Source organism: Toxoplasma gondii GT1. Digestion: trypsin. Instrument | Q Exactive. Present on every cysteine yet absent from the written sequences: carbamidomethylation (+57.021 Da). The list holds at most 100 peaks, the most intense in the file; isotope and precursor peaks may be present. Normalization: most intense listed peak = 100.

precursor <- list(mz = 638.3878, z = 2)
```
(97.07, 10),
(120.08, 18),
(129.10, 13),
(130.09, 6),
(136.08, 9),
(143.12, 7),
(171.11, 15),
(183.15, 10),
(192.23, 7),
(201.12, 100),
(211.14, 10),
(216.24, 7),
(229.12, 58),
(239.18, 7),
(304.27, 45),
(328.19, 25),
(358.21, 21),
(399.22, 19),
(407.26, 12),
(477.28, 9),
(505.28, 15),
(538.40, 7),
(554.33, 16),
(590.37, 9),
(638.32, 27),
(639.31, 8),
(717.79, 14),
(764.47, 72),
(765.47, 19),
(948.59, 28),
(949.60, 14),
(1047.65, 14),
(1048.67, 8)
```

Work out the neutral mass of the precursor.
A neutral mass of 1274.761 Da follows from (m/z − 1.00728) × 2.

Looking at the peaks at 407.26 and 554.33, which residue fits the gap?
Difference 147.07, in line with phenylalanine (F) (residue mass 147.07).

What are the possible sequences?
1) DIVALPIFFLK (very strong, 99%)

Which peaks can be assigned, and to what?
120.08 = F immonium, 129.10 = y1-H2O+, 130.09 = y1-NH3+, 143.12 = internal-VA-CO, 171.11 = internal-VA, 183.15 = internal-LP-CO, 201.12 = a2+, 211.14 = internal-LP, 229.12 = b2+, 328.19 = b3+, 358.21 = internal-PIF, 399.22 = b4+, 407.26 = y3+, 554.33 = y4+, 764.47 = y6+, 765.47 = y6+ isotope, 948.59 = y8+, 1047.65 = y9+